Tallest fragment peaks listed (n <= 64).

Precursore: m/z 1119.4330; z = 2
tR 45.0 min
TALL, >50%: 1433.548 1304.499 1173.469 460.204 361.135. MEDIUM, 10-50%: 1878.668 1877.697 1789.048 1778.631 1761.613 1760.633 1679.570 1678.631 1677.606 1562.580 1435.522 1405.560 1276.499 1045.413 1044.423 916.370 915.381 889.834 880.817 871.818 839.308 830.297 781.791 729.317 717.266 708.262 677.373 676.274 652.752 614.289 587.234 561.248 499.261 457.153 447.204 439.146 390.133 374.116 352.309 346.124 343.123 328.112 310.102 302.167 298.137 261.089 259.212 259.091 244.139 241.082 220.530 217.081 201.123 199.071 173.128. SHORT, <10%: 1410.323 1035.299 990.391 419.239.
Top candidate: RSGPTDDGEEEMEEDTVTN[-17.0265]GS (0.70)
Identified fragments:
* 361.135 = y4
* 460.204 = y5
* 561.248 = y6
* 676.274 = y7
* 244.139 = b2
* 499.261 = b5
* 614.289 = b6
* 729.317 = b7
* 915.381 = b9
* 1044.423 = b10
* 1173.469 = b11
* 587.234 = b11 2+
* 1304.499 = b12
* 652.752 = b12 2+
* 1433.548 = b13
* 717.266 = b13 2+
* 1562.580 = b14
* 781.791 = b14 2+
* 1677.606 = b15
* 839.308 = b15 2+
* 1778.631 = b16
* 889.834 = b16 2+
* 1877.697 = b17
* 343.123 = y4-H2O
* 1435.522 = y13-NH3
* 708.262 = b13-H2O 2+
* 830.297 = b15-H2O 2+
* 1760.633 = b16-H2O
* 1761.613 = b16-NH3
* 880.817 = b16-H2O 2+
* 1276.499 = a12
* 173.128 = int(TV-CO)
* 199.071 = int(TN[-17.0265])
* 201.123 = int(TV)
* 217.081 = int(TD)
* 241.082 = int(EE-H2O)
* 259.091 = int(EE)
* 261.089 = int(EM)
* 298.137 = int(VTN[-17.0265])
* 302.167 = int(TVT)
* 328.112 = int(EDT-H2O)
* 346.124 = int(EDT)
* 374.116 = int(EED)
* 390.133 = int(EEM)

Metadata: Species of origin: Homo sapiens. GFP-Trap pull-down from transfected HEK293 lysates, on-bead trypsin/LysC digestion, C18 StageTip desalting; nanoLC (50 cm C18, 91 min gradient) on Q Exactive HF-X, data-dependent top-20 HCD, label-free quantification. Recorded for this sample: strain: HEK293; material: cell lysate; extract: GFP-Trap affinity pull-down. Protease used: trypsin. Spectra were acquired by HCD fragmentation; the instrument was Q Exactive HF-X.